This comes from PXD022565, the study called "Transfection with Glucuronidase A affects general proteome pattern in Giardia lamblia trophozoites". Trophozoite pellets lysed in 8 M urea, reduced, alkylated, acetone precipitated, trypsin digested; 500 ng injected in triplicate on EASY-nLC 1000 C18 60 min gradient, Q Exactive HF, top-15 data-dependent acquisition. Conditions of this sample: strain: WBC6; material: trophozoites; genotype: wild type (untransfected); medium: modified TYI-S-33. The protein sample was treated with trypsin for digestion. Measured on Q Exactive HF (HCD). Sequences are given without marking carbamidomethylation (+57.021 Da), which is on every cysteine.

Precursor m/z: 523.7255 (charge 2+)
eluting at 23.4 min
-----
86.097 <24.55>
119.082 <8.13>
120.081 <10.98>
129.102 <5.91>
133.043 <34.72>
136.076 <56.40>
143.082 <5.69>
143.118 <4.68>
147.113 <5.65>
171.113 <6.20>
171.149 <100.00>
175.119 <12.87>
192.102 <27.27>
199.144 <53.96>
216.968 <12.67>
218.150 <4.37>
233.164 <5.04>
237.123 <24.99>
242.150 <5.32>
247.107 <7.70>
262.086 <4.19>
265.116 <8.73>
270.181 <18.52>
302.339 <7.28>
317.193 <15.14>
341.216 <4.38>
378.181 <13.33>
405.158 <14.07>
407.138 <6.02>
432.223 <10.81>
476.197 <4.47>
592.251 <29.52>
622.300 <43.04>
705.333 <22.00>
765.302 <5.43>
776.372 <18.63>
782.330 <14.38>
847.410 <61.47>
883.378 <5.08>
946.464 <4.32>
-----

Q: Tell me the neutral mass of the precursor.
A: The m/z less the proton mass (1.00728), all multiplied by 2, is 1045.436 Da.

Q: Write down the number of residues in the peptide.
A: 8 residues in total.

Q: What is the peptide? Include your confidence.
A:
* YTCPFCAK, probability 0.99

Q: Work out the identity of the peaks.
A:
ion	m/z
Imm-F	120.081
y1-H2O	129.102
Imm-C(cam)	133.043
Imm-Y	136.076
y1	147.113
y2	218.150
a2	237.123
b2-H2O	247.107
b2	265.116
y3	378.181
int(CPF)	405.158
b3-H2O	407.138
int(PFCA)	476.197
y5	622.300
y6-NH3	765.302
y6	782.330
y7	883.378
Further peaks fit a co-eluting peptide: VVAALCDAAR (2+), giving y1 175.119, b2 199.144, b3 270.181, y3 317.193, b4 341.216, y5 592.251, y6 705.333, y7 776.372, y8 847.410